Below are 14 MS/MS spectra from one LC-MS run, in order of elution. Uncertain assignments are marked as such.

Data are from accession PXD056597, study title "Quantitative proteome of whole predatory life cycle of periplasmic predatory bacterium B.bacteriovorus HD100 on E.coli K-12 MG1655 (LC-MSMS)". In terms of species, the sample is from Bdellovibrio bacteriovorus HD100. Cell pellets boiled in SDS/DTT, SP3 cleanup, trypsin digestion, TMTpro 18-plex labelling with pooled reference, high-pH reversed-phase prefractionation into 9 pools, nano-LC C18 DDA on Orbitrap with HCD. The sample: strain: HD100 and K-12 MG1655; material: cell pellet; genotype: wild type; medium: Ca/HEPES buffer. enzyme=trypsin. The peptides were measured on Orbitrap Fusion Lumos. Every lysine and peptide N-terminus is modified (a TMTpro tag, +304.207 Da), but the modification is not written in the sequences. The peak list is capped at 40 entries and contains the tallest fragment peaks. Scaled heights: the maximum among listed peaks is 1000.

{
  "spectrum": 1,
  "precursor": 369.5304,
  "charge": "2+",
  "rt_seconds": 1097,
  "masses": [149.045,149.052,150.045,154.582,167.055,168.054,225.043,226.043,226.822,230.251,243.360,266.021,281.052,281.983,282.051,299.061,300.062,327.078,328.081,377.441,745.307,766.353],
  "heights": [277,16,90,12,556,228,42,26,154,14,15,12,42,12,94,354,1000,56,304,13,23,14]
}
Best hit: unassigned

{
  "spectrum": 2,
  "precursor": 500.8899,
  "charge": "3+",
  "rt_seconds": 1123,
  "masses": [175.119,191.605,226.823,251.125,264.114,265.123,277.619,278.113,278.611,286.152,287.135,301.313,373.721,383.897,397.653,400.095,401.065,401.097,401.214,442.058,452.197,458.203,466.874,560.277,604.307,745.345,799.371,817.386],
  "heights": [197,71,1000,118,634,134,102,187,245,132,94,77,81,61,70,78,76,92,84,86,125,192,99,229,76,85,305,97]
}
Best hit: no peptide assigned

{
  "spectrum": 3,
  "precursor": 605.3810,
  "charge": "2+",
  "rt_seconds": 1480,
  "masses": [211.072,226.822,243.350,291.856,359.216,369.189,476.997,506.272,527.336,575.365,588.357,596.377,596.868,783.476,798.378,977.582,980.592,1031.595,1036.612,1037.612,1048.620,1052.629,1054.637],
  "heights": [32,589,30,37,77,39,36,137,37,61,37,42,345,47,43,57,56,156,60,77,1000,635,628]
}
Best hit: none found

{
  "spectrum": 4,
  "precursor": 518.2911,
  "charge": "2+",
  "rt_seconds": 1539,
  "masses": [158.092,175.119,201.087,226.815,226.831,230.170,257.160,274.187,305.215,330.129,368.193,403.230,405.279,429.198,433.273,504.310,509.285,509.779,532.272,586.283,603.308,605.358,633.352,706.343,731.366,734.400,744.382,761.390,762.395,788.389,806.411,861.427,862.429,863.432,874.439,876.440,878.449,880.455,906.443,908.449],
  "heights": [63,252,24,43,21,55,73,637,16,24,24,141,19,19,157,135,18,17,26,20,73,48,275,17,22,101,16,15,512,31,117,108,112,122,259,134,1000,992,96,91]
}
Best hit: no confident match

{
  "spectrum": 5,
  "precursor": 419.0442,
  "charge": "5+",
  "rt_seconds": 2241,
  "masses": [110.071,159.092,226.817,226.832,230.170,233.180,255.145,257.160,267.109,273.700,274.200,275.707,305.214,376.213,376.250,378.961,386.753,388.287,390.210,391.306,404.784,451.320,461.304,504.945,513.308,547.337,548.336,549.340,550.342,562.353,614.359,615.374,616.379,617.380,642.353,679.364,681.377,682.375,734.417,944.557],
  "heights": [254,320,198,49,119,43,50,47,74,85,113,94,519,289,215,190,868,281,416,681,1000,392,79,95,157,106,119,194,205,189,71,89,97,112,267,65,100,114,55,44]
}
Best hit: AHEHWKDQK
Chance of being right: 85%
Runners-up: n/a
Precursor error: +0.2 ppm
Share of listed intensity explained: 35%
Ions assigned: {"110.071": "Imm-H", "159.092": "Imm-W", "257.160": "b2^2+", "305.214": "tag ion", "376.250": "b1", "390.210": "b4^2+", "451.320": "y1", "504.945": "b7^3+", "513.308": "b2", "562.353": "y2-NH3", "614.359": "a3", "642.353": "b3", "734.417": "internal WKD"}

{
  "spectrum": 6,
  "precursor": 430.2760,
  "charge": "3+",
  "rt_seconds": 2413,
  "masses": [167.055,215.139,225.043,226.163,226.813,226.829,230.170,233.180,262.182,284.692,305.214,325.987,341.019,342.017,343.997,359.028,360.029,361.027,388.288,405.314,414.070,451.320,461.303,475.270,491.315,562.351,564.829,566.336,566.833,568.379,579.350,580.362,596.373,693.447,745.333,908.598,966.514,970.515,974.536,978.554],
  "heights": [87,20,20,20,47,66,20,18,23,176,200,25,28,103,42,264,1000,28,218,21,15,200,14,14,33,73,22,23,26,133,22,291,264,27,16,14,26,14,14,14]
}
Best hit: unknown

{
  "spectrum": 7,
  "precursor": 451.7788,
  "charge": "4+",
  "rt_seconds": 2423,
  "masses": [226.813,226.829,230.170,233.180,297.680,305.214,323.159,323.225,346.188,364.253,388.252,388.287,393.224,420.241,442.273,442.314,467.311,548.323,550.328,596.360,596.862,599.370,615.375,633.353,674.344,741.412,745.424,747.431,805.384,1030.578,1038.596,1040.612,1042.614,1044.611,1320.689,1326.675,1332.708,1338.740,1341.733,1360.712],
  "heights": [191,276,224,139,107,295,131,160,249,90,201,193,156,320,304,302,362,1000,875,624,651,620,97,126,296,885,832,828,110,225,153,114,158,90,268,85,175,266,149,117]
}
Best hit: DRDMVKK
Chance of being right: 55%
Runners-up: n/a
Ions assigned: {"305.214": "tag ion", "346.188": "b3^2+", "420.241": "b1", "442.314": "y2^2+", "674.344": "b3-NH3", "805.384": "b4-NH3"}

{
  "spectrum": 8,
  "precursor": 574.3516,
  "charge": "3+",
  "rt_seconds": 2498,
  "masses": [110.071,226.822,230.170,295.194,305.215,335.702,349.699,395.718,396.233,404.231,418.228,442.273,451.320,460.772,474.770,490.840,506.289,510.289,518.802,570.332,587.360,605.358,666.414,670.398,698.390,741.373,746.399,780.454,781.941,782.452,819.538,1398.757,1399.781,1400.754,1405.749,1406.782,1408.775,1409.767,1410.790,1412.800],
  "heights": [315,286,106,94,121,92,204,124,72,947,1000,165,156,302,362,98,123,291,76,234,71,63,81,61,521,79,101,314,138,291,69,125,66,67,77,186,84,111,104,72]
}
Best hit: not identified

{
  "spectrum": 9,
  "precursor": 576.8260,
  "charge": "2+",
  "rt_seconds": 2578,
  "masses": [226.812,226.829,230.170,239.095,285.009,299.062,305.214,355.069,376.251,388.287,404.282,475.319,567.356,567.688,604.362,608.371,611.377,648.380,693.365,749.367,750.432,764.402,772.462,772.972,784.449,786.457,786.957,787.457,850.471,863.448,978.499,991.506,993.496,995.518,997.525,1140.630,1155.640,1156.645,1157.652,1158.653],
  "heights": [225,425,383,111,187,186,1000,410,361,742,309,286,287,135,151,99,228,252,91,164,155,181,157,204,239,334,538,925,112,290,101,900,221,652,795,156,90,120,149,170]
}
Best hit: VFGNQQR
Chance of being right: 40%
Runners-up: n/a
Ions assigned: {"305.214": "tag ion", "404.282": "b1", "608.371": "b3", "749.367": "y6", "850.471": "b5"}

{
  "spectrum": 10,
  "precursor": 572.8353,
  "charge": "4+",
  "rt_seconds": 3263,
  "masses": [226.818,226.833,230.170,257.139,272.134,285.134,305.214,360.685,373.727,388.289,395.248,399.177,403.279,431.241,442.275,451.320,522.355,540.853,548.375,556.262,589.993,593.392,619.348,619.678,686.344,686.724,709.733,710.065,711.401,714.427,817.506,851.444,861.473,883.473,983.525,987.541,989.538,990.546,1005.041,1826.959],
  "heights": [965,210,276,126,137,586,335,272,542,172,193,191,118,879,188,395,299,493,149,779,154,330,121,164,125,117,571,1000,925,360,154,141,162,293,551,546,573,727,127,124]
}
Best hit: GRLDDSWKEAAK
Chance of being right: 90%
Runners-up: n/a
Precursor error: +0.6 ppm
Share of listed intensity explained: 23%
Ions assigned: {"305.214": "tag ion", "373.727": "b4^2+", "431.241": "b5^2+", "451.320": "y1", "522.355": "y2", "593.392": "y3", "714.427": "y7^2+", "861.473": "b5"}

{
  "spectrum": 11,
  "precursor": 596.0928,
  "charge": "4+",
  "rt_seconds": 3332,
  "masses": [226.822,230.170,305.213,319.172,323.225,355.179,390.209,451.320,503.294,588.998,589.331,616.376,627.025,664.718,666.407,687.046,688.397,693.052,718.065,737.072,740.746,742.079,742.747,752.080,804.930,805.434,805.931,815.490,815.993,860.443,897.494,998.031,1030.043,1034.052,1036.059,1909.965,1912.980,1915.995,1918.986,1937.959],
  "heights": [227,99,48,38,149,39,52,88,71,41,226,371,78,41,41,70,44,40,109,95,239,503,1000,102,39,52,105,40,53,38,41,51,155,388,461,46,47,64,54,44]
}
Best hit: no reliable match

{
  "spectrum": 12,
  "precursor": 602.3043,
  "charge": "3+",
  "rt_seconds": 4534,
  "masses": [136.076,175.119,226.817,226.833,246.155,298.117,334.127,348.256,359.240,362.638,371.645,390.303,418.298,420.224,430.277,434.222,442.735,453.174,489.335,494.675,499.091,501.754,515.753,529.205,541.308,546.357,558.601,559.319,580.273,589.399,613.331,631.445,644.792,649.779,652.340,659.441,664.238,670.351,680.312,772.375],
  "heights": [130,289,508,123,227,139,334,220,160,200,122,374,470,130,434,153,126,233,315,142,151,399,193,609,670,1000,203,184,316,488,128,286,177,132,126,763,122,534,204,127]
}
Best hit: unassigned

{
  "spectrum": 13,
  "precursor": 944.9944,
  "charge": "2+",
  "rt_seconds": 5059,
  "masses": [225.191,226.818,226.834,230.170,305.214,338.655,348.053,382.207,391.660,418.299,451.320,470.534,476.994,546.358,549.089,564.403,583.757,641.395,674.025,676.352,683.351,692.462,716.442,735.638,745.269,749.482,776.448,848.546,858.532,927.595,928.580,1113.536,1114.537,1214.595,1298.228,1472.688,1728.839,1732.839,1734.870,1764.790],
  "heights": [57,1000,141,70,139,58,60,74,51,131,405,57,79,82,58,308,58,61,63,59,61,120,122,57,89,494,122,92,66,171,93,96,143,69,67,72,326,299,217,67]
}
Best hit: no confident match

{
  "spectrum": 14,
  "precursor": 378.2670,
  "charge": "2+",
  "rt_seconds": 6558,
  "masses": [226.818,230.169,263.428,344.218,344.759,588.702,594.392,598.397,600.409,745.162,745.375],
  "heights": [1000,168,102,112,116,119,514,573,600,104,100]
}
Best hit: none found